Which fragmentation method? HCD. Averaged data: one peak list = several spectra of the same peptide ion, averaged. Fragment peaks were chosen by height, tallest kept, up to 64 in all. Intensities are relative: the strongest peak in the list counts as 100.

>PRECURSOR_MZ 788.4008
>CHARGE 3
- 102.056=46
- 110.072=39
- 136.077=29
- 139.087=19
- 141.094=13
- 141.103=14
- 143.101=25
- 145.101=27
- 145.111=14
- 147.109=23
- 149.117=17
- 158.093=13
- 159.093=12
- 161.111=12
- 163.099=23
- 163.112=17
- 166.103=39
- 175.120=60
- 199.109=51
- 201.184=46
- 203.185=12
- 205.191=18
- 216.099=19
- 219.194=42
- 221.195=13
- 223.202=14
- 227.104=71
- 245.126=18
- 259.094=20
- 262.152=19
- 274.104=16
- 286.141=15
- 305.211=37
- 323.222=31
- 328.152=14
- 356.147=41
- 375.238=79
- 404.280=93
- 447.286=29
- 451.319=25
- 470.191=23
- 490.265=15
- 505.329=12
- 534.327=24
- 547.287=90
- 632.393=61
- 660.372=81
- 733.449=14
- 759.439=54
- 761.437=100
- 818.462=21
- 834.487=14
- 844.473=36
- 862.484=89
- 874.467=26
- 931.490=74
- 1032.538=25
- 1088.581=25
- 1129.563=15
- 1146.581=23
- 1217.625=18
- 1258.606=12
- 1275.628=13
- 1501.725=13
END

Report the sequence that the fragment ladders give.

The neutral mass is 2362.181 Da for the 3+ precursor at m/z 788.4008.

y ions read from the C-terminal end; the starting point is water plus a proton (19.018):
y1 175.120: +156.102 = R
y2 262.152: +87.032 = S
y3 375.238: +113.086 = L/I
y4 490.265: +115.027 = D
y5 547.287: +57.022 = G
y6 660.372: +113.085 = L/I
y7 759.439: +99.067 = V
y8 874.467: +115.028 = D
y9 931.490: +57.023 = G
y10 1032.538: +101.048 = T
y11 1146.581: +114.043 = N
y12 1275.628: +129.047 = E
y14 1501.725: +226.097 = possibly E + P (order not shown)
Remainder from the last y ion to MH+: 861.46 = a gap that this step does not resolve

b series, read from the N-terminus, beginning at a proton (1.007):
b1 404.280: +403.273 = V with the terminal +304.21
b3 632.393: +228.113 = possibly D + L/I, or E + V, or M + P (order not shown)
b4 761.437: +129.044 = E
b5 862.484: +101.047 = T
b7 1088.581: +226.097 = possibly E + P (order not shown)
b8 1217.625: +129.044 = E

That gives (+304.21)-V<228.113>ET<226.097>ENTGDVLGDLSR; these steps do not settle the rest. L = Leu or Ile.

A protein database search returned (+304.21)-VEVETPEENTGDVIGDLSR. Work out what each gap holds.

228.113 = EV (calculated 228.111)
226.097 = PE (calculated 226.095)
Total: 2362.181 Da calculated, 2362.181 Da from the precursor.

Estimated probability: 99%
Ion assignments: 102.06 = immonium E, 158.09 = y(1)-NH3, 175.12 = y(1), 199.11 = internal TP, 216.10 = internal NT, 227.10 = internal PE, 245.13 = y(2)-NH3, 259.09 = internal EE, 262.15 = y(2), 274.10 = internal TGD, 286.14 = internal IGD, 305.21 = tag ion, 328.15 = internal ETP, 356.15 = internal PEE, 375.24 = y(3), 404.28 = b(1), 470.19 = internal PEEN, 490.27 = y(4), 505.33 = a(2), 547.29 = y(5), 632.39 = b(3), 660.37 = y(6), 733.45 = a(4), 759.44 = y(7), 761.44 = b(4), 834.49 = a(5), 844.47 = b(5)-H2O, 862.48 = b(5), 874.47 = y(8), 931.49 = y(9), 1032.54 = y(10), 1088.58 = b(7), 1129.56 = y(11)-NH3, 1146.58 = y(11), 1217.63 = b(8), 1258.61 = y(12)-NH3, 1275.63 = y(12), 1501.73 = y(14)